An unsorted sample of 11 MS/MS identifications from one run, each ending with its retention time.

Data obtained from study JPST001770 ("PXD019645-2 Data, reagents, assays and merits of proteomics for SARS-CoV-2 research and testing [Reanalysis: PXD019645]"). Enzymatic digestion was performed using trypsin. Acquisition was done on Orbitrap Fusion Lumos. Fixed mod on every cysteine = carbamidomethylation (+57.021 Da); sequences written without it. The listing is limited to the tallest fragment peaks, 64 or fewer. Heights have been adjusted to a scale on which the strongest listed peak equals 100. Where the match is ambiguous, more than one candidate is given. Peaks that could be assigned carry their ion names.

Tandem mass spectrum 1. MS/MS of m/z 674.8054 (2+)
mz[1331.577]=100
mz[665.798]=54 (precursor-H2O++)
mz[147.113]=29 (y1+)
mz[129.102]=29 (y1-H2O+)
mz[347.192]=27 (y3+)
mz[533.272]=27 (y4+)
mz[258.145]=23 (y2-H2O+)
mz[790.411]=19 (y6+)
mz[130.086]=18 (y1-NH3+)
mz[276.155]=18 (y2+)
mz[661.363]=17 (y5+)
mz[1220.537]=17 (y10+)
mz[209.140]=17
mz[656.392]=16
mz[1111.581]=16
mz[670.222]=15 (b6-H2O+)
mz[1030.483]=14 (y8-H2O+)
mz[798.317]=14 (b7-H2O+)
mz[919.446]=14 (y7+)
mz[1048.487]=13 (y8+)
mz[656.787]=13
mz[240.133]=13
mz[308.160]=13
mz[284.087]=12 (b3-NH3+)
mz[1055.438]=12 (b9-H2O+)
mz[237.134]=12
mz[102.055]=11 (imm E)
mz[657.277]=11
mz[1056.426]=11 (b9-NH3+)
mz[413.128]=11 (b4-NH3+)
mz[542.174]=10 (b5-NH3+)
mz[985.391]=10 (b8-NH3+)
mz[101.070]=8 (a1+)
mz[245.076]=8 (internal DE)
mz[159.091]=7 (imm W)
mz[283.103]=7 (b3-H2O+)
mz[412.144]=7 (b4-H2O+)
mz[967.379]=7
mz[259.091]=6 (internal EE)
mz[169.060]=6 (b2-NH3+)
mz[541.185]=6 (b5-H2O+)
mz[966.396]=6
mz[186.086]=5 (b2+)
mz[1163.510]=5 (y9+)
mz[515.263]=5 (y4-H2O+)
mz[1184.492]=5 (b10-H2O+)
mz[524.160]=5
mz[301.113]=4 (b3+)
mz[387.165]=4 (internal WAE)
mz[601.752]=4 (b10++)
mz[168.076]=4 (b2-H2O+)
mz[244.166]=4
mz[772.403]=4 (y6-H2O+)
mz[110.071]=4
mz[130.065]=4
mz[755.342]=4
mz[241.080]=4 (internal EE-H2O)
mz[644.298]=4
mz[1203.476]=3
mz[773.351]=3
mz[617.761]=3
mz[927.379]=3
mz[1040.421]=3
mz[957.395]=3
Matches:
* QGDEEEKWAEK (prob. 99%)
Elution time: 4.5 minutes

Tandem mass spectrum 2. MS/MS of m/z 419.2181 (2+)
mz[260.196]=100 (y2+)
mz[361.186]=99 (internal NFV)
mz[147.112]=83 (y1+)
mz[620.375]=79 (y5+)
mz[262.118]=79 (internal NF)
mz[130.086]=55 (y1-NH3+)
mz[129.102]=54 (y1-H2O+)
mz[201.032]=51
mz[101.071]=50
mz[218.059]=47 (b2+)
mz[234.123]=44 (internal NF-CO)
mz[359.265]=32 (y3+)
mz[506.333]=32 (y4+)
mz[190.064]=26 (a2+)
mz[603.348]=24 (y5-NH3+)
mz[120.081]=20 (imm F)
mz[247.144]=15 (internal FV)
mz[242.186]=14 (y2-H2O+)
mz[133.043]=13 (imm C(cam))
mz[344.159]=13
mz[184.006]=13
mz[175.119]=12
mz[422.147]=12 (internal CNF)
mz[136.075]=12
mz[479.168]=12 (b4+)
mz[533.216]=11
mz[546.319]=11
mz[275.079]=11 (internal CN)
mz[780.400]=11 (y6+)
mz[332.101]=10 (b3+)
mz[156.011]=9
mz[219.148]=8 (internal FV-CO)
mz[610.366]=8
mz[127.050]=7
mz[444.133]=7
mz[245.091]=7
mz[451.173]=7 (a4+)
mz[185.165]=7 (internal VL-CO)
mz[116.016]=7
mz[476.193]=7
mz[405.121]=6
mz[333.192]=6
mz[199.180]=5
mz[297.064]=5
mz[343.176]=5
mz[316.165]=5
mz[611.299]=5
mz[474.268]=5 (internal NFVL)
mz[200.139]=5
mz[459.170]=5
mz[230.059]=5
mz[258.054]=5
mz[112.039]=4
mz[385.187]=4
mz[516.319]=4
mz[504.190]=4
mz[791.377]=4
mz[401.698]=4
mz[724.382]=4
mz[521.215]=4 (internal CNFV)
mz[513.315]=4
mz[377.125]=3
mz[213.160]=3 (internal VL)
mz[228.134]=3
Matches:
* GCNFVLK (prob. 99%)
Elution time: 7.5 minutes

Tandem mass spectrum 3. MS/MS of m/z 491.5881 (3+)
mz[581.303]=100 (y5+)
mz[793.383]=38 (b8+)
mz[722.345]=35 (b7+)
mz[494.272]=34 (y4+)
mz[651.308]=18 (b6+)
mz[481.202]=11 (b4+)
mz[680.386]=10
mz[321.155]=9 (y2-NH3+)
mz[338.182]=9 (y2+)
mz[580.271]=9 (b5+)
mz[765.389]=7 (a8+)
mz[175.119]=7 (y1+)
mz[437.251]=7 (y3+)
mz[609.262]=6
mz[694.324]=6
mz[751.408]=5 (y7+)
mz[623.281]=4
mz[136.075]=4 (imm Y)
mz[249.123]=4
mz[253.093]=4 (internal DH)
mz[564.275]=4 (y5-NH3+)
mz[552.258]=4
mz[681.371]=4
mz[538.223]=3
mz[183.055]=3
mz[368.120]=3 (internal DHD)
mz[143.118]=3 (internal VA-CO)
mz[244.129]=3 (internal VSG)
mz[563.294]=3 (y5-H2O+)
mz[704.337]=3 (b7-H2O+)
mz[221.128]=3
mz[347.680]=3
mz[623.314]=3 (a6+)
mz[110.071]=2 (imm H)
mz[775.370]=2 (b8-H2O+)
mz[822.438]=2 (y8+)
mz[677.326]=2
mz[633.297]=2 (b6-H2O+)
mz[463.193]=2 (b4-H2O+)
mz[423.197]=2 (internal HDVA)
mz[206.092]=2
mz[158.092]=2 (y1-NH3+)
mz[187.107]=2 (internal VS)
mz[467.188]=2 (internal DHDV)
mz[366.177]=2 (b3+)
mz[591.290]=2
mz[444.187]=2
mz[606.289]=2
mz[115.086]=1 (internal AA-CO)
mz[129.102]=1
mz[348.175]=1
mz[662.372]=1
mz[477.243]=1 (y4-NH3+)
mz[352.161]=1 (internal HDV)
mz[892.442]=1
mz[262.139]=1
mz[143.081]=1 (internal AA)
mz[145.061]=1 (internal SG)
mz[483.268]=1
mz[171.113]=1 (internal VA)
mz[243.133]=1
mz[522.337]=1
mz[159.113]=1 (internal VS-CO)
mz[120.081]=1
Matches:
* LDHDVAAAVSGVYR (prob. 99%)
Elution time: 9.2 minutes

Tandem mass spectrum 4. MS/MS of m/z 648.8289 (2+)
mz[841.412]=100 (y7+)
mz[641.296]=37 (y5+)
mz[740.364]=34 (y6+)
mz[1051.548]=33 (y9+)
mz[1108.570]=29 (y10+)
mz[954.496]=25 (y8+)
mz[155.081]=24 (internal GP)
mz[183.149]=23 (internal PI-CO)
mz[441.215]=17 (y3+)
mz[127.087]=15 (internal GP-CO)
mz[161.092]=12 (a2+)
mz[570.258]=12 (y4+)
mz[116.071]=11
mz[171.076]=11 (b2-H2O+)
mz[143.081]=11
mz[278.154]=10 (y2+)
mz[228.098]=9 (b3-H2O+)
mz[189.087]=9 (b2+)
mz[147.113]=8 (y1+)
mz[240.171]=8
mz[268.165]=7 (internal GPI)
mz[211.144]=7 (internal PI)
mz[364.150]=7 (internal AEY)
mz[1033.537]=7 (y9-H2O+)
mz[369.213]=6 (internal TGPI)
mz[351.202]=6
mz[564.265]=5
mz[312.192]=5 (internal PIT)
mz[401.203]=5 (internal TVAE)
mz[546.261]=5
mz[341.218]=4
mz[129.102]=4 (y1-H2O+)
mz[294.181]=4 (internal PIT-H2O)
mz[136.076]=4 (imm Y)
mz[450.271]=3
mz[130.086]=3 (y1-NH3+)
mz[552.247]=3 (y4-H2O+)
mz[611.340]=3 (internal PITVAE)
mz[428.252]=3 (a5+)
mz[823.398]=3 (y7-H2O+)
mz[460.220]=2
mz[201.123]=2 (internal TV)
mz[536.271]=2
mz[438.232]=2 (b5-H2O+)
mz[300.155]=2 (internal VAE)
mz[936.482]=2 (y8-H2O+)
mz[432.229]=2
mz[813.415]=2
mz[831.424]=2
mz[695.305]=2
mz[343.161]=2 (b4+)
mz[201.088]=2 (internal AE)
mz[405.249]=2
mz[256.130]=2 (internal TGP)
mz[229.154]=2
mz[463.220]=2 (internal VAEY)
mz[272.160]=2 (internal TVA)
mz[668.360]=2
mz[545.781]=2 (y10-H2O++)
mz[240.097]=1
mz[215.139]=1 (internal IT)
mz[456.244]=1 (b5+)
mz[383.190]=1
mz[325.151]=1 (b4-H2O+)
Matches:
* STGPITVAEYMK (prob. 99%)
Elution time: 10.7 minutes

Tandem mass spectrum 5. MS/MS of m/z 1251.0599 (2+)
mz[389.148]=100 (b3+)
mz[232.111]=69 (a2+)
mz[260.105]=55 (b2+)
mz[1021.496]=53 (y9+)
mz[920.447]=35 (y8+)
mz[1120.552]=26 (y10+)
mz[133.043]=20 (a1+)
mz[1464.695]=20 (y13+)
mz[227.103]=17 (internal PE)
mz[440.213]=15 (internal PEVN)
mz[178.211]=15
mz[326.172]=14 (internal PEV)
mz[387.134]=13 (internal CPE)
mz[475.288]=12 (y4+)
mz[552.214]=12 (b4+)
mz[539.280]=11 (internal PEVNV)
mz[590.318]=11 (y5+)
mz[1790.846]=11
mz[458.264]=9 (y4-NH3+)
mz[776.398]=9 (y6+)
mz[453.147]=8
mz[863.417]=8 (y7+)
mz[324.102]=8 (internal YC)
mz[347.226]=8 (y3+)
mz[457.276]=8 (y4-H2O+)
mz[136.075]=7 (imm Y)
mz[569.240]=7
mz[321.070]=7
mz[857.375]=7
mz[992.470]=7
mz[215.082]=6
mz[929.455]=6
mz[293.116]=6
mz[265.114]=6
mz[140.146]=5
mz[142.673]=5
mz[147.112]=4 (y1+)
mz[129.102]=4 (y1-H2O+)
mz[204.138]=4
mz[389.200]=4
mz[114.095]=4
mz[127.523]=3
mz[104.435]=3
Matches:
* CVEYCPEVNVMVTGSWDQTVK (prob. 99%)
Elution time: 14.0 minutes

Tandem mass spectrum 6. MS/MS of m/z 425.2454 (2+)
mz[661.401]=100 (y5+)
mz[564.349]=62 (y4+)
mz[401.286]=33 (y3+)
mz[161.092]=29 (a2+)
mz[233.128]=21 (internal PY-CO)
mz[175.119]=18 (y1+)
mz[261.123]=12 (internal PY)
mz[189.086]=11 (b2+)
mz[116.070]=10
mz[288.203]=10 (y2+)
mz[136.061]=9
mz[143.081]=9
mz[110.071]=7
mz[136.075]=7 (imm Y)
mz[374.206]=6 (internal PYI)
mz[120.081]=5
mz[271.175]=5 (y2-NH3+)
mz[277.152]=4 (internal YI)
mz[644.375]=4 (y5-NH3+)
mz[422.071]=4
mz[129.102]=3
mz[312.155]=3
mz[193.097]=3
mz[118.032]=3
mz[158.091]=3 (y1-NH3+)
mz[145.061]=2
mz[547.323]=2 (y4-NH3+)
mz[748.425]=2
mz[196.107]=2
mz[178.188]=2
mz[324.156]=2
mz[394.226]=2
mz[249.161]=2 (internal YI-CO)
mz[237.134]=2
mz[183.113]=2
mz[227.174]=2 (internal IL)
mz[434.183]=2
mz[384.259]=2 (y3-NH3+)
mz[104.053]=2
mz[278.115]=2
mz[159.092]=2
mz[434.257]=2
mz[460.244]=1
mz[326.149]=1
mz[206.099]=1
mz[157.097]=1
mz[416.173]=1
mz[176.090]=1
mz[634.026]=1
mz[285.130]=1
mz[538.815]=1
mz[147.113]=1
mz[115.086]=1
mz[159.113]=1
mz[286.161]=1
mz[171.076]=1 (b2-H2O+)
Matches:
* TSPYILR (prob. 99%)
Elution time: 7.8 minutes

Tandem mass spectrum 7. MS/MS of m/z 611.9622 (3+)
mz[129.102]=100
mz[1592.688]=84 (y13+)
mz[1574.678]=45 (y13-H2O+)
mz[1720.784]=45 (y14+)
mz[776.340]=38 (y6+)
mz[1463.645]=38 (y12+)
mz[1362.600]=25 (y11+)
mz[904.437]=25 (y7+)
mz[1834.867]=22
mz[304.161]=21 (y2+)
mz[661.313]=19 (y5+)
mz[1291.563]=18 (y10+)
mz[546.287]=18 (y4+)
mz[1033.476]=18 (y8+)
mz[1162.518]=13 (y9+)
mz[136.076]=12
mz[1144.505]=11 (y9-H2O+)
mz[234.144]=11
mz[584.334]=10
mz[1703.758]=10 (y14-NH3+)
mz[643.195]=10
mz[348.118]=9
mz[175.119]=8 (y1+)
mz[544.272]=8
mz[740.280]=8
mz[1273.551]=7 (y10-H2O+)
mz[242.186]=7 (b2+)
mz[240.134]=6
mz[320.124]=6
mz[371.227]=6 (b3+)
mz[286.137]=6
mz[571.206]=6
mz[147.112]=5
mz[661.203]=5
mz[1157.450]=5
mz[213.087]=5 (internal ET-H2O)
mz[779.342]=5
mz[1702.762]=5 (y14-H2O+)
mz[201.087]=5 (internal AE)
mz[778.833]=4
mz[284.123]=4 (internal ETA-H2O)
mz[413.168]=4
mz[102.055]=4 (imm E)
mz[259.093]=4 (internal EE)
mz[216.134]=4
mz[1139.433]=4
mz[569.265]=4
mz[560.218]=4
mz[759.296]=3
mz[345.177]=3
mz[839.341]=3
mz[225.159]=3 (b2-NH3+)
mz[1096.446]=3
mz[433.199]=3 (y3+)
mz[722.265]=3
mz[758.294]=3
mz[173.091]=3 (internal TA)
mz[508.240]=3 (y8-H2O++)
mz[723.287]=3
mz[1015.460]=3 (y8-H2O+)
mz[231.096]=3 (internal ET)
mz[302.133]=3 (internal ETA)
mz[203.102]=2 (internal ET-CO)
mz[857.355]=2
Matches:
* LKETAEEEKDDLEER (prob. 99%)
Elution time: 4.7 minutes

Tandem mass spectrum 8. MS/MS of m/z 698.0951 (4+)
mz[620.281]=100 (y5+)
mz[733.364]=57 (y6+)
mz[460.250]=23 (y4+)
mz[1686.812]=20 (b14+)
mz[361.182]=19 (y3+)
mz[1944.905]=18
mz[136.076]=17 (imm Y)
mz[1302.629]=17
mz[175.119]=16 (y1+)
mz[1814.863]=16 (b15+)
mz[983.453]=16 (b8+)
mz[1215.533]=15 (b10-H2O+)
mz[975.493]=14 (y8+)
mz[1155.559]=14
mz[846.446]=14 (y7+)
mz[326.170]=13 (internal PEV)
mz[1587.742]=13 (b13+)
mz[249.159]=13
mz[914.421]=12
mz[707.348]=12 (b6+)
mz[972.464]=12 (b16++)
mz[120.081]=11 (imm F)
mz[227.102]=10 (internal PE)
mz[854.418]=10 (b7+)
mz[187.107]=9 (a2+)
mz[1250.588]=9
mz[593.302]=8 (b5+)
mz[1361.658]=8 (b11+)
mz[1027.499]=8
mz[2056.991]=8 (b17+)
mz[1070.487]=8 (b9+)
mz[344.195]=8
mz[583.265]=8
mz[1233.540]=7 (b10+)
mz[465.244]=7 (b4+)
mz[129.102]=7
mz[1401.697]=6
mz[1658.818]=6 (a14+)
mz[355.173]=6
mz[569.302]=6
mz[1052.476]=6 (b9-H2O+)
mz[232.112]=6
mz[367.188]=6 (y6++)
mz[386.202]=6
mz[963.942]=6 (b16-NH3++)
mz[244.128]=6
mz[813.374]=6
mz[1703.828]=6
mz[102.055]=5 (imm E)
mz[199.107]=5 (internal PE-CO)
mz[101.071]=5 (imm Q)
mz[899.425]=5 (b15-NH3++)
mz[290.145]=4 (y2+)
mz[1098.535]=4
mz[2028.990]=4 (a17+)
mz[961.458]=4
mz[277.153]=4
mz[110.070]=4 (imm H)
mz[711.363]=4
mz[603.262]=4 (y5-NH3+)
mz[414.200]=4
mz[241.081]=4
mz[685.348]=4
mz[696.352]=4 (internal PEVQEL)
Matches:
* DVLHQNFESYKPEVQELICVADR (prob. 99%)
Elution time: 14.2 minutes

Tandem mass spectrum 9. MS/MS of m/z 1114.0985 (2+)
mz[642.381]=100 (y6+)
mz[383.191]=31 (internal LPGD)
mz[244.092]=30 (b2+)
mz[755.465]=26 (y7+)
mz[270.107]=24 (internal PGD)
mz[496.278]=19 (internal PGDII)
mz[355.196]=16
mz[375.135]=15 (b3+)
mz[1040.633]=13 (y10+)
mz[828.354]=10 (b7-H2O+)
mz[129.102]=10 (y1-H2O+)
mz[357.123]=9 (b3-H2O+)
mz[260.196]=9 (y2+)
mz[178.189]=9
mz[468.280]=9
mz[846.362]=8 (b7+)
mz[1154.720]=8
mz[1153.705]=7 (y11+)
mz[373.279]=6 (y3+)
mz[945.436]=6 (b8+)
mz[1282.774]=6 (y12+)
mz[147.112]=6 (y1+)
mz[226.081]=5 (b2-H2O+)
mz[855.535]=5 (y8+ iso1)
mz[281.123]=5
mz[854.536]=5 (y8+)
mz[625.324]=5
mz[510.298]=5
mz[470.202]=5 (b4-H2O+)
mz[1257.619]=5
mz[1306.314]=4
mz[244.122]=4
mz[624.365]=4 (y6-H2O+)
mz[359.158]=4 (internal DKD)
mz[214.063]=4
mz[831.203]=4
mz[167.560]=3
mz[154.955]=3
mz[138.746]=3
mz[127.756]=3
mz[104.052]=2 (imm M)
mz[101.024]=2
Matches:
* ENMIDKDVELSVVLPGDIIK (prob. 99%)
Elution time: 15.5 minutes

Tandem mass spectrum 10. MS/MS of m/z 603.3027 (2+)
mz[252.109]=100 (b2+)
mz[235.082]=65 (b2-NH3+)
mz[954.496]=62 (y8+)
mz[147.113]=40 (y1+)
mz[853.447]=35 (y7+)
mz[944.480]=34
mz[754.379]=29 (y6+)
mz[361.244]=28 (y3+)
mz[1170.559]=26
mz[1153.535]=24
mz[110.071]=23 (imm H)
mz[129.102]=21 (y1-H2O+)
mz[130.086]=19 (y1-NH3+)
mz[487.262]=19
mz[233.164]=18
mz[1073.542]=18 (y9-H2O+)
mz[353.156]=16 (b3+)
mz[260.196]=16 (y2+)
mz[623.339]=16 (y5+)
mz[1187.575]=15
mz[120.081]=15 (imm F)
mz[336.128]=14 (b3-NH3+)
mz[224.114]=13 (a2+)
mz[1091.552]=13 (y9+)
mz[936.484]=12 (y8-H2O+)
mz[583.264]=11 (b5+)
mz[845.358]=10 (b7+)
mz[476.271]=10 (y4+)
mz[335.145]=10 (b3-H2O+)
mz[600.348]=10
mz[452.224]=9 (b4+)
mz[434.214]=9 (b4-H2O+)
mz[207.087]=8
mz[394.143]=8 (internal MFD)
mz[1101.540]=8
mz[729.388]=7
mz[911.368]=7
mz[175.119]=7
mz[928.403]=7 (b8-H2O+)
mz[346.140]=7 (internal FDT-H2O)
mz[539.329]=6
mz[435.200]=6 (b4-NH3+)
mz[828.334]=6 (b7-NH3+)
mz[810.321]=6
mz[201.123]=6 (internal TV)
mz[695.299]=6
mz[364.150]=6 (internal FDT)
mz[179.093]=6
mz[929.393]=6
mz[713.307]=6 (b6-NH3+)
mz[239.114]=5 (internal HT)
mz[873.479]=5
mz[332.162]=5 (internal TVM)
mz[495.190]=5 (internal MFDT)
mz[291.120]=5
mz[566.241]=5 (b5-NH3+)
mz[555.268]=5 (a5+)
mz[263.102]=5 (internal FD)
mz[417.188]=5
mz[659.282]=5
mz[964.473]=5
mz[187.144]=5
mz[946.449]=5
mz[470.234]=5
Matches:
* NHTVMFDTLK (prob. 99%)
Elution time: 8.0 minutes

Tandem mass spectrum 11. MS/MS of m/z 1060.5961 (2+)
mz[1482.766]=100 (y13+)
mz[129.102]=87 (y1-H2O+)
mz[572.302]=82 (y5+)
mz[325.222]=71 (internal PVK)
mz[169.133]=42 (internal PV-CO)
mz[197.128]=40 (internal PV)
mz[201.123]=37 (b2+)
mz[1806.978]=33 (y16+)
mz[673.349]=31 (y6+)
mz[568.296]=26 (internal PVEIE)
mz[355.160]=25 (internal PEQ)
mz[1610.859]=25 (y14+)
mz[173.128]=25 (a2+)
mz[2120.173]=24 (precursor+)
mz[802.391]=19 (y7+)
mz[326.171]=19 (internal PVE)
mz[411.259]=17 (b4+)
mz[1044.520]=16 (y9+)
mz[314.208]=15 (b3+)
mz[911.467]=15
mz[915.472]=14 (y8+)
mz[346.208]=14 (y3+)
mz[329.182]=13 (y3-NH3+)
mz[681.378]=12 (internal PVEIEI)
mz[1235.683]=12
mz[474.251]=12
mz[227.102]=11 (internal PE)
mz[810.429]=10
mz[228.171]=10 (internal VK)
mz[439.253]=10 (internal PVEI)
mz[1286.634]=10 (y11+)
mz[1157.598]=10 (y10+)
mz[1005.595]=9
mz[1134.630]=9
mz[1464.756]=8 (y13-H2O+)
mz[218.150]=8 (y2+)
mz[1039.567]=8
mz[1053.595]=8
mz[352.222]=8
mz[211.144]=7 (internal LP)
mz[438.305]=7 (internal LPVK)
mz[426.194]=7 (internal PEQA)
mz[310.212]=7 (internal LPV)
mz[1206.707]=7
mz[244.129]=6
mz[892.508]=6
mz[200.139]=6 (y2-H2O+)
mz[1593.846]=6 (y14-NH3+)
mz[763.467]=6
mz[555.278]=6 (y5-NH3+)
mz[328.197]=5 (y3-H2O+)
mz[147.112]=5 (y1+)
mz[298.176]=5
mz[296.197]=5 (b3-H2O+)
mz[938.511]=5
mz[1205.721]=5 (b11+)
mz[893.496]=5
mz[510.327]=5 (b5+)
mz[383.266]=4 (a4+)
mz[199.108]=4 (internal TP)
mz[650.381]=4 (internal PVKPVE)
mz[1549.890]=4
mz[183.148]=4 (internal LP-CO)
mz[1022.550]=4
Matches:
* SLLPVKPVEIEIETPEQAK (prob. 99%)
Elution time: 13.0 minutes